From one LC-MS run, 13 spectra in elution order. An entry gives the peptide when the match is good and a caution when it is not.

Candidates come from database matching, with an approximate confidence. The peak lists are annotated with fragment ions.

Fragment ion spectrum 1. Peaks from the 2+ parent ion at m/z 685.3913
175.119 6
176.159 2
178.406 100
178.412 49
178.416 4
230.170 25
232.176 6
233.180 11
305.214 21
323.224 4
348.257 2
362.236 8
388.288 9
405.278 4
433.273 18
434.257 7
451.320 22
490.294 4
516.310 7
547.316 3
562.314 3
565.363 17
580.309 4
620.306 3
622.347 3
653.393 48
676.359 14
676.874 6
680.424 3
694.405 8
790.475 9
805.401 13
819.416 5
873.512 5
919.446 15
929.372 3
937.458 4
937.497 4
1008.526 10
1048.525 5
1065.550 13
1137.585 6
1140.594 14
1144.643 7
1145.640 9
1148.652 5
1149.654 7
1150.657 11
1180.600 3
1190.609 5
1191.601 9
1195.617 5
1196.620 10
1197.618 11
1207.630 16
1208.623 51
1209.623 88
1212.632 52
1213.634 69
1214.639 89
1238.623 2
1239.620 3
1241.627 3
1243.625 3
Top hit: unknown

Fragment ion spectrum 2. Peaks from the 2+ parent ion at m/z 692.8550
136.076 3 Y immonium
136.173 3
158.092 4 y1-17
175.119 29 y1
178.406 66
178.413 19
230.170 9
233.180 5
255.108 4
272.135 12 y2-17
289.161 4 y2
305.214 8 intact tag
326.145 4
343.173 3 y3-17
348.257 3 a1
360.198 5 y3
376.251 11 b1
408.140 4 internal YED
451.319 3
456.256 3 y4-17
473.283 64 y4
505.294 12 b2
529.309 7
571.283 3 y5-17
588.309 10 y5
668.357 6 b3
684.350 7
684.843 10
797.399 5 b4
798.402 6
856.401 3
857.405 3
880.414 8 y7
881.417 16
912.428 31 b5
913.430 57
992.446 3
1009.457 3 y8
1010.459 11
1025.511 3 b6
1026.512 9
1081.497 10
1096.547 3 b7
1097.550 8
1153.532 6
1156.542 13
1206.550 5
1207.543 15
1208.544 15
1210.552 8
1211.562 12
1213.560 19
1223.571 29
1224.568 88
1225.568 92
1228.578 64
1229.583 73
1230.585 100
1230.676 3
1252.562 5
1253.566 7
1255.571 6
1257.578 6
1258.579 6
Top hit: [TMTpro]-AQ[Deamidated]YEDIANR
Certainty: 0.99
PTMs: a TMTpro tag on the N-terminus and deamidation on Q2
Share of listed intensity explained: 22%
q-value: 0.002

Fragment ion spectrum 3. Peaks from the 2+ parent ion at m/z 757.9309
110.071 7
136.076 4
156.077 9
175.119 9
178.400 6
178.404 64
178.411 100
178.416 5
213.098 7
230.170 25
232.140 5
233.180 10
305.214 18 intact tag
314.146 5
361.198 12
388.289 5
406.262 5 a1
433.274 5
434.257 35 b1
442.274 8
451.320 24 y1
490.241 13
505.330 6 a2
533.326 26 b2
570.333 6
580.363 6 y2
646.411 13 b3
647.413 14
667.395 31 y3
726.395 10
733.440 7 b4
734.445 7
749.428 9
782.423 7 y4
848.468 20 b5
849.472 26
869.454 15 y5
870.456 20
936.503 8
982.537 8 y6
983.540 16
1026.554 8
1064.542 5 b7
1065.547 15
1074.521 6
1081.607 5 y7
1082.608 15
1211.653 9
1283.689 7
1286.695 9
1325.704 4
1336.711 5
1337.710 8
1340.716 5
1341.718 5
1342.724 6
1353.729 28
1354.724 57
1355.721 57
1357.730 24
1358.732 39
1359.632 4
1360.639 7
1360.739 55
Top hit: [TMTpro]-EVLSDSEK[TMTpro]
Certainty: 0.99
PTMs: a TMTpro tag on the N-terminus and a TMTpro tag on K8
Share of listed intensity explained: 23%
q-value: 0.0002
Protein match: DnaJ homolog subfamily B member 11 (DNAJB11, Q9UBS4)
Specificity: one end was not made by the enzyme

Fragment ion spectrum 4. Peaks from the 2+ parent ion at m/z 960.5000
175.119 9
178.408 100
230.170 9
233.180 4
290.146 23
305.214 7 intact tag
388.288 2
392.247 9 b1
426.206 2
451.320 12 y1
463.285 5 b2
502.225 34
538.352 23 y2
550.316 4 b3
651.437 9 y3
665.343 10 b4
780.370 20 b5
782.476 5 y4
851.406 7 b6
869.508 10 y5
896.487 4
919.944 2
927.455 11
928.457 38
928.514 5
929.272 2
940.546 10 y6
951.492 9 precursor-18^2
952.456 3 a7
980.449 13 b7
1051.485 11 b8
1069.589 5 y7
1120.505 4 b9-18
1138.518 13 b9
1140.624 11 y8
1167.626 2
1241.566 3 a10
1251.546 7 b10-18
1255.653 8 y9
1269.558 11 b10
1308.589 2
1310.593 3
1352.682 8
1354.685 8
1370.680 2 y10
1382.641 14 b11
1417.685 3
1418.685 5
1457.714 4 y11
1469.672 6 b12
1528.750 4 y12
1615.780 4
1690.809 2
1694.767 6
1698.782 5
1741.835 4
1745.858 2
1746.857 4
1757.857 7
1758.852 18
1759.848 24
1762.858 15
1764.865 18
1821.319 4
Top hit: [TMTpro]-SASDDAEASMISK[TMTpro]
Certainty: 0.99
PTMs: a TMTpro tag on the N-terminus and a TMTpro tag on K13
Share of listed intensity explained: 40%
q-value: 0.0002
Protein match: Cullin-1 (CUL1, Q13616)
Specificity: one end was not made by the enzyme

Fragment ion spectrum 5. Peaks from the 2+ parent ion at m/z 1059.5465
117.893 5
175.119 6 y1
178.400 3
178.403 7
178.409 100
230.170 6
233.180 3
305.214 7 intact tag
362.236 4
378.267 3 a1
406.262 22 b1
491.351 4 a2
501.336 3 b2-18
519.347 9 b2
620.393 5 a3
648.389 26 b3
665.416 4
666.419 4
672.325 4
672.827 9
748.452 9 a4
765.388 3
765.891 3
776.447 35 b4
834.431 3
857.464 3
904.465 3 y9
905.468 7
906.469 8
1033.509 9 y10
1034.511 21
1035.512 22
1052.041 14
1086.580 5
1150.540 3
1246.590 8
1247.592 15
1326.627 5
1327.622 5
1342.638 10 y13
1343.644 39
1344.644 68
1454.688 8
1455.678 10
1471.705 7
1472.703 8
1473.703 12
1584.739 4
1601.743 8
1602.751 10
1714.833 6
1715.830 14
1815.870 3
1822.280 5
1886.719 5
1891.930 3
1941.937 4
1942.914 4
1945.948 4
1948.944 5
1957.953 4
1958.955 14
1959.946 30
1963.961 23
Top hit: [TMTpro]-TLEQPPDEAGSAAVC[Carbamidomethyl]LR
Certainty: 0.90
PTMs: a TMTpro tag on the N-terminus and carbamidomethylation on C15
Share of listed intensity explained: 21%
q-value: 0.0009
Protein match: Fascin (FSCN1, Q16658)
Specificity: one end was not made by the enzyme

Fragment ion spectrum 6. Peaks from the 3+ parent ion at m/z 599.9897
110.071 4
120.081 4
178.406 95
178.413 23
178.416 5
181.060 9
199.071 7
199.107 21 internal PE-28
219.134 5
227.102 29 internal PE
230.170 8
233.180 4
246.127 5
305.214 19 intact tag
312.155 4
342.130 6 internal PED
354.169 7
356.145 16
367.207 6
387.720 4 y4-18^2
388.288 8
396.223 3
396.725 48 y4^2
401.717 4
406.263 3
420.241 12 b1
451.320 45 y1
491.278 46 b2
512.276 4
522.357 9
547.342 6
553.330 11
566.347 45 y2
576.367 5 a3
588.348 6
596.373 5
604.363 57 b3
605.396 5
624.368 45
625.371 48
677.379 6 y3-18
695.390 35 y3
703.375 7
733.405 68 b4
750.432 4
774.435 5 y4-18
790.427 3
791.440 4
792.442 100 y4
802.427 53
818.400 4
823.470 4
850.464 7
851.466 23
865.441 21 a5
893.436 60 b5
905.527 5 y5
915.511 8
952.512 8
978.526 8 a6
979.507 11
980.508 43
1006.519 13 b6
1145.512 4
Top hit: [TMTpro]-DALEC[Carbamidomethyl]LPEDK[TMTpro]
Certainty: 0.99
PTMs: a TMTpro tag on the N-terminus, carbamidomethylation on C5 and a TMTpro tag on K10
Share of listed intensity explained: 55%
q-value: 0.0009
Protein match: Ubiquitin-like modifier-activating enzyme 1 (UBA1, P22314)
Specificity: one end was not made by the enzyme

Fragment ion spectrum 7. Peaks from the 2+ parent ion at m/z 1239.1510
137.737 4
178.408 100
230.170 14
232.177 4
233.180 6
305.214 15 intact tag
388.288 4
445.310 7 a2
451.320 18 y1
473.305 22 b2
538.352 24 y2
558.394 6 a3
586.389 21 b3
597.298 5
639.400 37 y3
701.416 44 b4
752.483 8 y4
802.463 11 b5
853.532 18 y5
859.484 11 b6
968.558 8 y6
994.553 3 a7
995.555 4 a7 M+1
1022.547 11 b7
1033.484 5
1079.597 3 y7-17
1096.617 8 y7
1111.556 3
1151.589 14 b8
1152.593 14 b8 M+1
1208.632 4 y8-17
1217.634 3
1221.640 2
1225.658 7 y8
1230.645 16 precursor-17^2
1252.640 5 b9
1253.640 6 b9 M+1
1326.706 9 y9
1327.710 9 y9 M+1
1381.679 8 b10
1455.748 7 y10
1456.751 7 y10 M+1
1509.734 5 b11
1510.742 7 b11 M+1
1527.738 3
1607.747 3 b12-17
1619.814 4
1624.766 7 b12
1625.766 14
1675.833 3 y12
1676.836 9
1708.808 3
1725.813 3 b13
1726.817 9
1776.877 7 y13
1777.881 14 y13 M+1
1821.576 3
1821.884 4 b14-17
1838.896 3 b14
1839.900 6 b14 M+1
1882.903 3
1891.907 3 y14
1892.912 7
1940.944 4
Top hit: [TMTpro]-PALDTGYETEQDTITSK[TMTpro]
Certainty: 0.99
PTMs: a TMTpro tag on the N-terminus and a TMTpro tag on K17
Share of listed intensity explained: 68%
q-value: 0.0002
Protein match: Semaphorin-4D (SEMA4D, Q92854)

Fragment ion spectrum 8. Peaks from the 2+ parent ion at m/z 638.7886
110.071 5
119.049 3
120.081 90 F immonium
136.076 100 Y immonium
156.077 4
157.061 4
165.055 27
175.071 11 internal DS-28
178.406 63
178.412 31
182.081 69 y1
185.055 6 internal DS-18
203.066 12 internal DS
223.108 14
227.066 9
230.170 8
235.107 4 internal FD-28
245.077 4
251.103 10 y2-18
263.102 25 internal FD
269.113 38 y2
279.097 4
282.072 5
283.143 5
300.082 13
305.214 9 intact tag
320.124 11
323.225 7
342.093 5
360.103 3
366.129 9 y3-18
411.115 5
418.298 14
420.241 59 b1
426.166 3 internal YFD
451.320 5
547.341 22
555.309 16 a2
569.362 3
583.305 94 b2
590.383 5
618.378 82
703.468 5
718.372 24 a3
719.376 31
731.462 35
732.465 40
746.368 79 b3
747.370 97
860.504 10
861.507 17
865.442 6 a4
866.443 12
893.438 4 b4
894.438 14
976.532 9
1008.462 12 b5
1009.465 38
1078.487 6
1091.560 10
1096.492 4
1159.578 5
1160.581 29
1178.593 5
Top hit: [TMTpro]-DYYFDSY
Certainty: 0.99
PTMs: a TMTpro tag on the N-terminus
Share of listed intensity explained: 48%
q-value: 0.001
Specificity: one end was not made by the enzyme

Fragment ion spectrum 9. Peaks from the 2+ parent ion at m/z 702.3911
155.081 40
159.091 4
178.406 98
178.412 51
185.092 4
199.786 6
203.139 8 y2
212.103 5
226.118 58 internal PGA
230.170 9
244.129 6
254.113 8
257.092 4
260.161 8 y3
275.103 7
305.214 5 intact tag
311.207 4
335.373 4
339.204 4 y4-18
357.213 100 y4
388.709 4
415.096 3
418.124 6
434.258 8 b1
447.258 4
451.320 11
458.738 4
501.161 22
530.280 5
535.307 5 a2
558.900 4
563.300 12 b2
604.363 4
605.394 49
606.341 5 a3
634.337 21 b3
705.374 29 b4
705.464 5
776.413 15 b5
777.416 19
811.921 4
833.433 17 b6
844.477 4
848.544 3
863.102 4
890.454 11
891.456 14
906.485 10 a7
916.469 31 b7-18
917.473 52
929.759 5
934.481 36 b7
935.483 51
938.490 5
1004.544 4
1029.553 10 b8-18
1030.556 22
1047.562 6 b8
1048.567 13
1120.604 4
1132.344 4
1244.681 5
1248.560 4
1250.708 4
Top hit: [TMTpro]-EEAAAGTIPGAL
Certainty: 0.99
PTMs: a TMTpro tag on the N-terminus
Share of listed intensity explained: 39%
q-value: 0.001
Protein match: Thiosulfate:glutathione sulfurtransferase (TSTD1, Q8NFU3)
Specificity: one end was not made by the enzyme

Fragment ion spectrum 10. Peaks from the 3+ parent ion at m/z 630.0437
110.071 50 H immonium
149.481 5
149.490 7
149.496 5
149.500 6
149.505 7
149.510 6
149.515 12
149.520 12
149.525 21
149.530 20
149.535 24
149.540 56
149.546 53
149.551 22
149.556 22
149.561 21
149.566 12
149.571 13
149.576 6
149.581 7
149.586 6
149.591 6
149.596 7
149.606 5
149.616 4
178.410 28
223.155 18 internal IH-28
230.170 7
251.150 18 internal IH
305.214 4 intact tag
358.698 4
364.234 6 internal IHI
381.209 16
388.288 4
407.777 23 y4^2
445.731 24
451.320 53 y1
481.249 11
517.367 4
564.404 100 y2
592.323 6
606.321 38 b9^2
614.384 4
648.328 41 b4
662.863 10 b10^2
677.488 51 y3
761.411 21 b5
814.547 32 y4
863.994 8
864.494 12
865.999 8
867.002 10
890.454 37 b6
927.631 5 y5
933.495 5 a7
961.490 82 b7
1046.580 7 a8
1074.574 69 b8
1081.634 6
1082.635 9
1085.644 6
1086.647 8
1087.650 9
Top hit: [TMTpro]-GS[Formyl]GNLEAIHIIK[TMTpro]
Certainty: 0.85
PTMs: a TMTpro tag on the N-terminus, formylation on S2 and a TMTpro tag on K12
Share of listed intensity explained: 55%
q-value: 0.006
Protein match: T-complex protein 1 subunit beta (CCT2, P78371)

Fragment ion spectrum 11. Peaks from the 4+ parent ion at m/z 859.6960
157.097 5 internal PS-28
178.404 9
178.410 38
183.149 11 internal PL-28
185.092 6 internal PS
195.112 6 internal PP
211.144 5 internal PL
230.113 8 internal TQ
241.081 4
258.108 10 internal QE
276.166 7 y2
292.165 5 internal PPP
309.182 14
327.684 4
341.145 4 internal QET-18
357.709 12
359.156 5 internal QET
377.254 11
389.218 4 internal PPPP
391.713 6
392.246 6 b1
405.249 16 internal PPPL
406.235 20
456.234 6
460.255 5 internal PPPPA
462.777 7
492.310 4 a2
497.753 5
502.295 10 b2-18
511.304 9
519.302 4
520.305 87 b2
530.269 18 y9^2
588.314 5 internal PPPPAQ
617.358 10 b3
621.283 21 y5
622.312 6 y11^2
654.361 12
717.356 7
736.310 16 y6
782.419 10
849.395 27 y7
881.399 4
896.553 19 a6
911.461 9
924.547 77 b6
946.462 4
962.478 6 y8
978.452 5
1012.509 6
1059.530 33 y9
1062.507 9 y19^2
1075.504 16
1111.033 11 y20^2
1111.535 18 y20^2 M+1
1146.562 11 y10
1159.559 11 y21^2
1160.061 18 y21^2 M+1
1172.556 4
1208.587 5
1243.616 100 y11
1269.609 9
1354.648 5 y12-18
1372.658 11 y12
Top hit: [TMTpro]-SQPPPLPPPPPPAQETQEPSPILDSEETR
Certainty: 0.99
PTMs: a TMTpro tag on the N-terminus
Share of listed intensity explained: 73%
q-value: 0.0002
Protein match: Drebrin (DBN1, Q16643)
Specificity: one end was not made by the enzyme

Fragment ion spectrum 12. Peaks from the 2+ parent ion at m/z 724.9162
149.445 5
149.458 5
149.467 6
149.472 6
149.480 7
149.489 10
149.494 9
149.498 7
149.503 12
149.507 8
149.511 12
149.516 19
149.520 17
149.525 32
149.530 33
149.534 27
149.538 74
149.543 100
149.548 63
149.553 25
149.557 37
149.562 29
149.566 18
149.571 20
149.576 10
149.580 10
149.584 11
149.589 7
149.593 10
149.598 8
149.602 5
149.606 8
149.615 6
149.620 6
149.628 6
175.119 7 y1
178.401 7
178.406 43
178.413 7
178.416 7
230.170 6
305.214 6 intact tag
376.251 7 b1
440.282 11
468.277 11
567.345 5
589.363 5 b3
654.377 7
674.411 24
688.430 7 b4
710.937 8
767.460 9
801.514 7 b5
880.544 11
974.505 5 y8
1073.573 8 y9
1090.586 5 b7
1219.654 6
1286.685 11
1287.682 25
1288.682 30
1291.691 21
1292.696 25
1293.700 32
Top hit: [TMTpro]-AVNVIC[Carbamidomethyl]ELAR
Certainty: 0.90
PTMs: a TMTpro tag on the N-terminus and carbamidomethylation on C6
Share of listed intensity explained: 5%
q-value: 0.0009
Protein match: AP-3 complex subunit delta-1 (AP3D1, O14617)
Specificity: one end was not made by the enzyme

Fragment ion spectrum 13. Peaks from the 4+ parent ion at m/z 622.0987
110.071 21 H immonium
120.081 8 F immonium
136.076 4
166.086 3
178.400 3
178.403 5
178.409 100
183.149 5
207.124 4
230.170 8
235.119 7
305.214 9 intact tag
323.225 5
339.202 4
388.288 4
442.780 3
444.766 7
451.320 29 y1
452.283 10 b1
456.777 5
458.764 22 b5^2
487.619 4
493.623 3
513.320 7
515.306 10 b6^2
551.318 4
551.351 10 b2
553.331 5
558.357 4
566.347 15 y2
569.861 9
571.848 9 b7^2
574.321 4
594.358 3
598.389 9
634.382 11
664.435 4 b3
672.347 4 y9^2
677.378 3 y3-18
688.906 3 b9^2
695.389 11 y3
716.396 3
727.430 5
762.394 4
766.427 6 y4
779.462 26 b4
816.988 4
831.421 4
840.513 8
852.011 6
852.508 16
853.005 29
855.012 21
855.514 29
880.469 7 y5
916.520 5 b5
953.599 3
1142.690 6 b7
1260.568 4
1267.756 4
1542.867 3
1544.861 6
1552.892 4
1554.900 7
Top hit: [TMTpro]-FVLDHLLPHTQNAEDK[TMTpro]
Certainty: 0.99
PTMs: a TMTpro tag on the N-terminus and a TMTpro tag on K16
Share of listed intensity explained: 36%
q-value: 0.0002
Protein match: E3 ubiquitin-protein ligase HUWE1 (HUWE1, Q7Z6Z7)
Specificity: one end was not made by the enzyme

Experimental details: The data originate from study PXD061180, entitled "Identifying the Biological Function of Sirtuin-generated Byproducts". The sample under study is from Homo sapiens. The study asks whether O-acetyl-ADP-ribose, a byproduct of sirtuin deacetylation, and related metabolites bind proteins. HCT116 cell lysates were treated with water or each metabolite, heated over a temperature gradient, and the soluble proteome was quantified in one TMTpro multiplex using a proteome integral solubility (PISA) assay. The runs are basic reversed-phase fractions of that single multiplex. Experimental condition: strain: HCT116; material: cell lysate; extract: soluble fraction after 48-58 °C heat gradient; multiplexed treatments: water control, O-acetyl-ADP-ribose, ADP-ribose, nicotinamide, NAD, AMP (1 mM each). Cleavage enzyme: trypsin. Instrument = Orbitrap Fusion Lumos; fragmentation = HCD.